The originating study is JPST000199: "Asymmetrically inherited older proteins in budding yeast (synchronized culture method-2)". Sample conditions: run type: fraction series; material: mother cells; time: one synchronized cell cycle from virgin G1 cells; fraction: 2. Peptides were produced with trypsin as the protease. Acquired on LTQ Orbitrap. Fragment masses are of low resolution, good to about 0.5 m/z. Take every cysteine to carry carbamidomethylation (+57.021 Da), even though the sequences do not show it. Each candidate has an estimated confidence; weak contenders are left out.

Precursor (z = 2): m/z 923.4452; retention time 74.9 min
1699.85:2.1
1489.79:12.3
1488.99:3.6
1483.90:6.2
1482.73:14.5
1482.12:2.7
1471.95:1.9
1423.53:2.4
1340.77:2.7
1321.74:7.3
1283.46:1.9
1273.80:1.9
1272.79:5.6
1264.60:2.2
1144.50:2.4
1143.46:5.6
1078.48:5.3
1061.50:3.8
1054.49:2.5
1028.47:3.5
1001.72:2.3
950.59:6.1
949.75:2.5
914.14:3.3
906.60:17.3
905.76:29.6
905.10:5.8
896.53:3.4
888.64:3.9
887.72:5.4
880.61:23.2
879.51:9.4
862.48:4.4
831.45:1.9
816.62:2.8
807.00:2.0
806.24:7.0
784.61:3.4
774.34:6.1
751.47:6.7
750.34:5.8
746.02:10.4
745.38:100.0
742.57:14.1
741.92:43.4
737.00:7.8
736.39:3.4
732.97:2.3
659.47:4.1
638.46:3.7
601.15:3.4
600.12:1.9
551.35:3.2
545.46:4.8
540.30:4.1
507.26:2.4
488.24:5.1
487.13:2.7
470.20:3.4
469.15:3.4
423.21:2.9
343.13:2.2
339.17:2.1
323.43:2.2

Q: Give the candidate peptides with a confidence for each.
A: AYEPIEDDENLQYIK[+6.0201], probability 99%

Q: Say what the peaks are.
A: 741.92 = y12^2, 1482.73 = y12, 1483.90 = y12 M+1, 1143.46 = y9, 540.30 = y4-17, 1028.47 = y8, 784.61 = y6, 896.53 = y7-17, 1144.50 = y9 M+1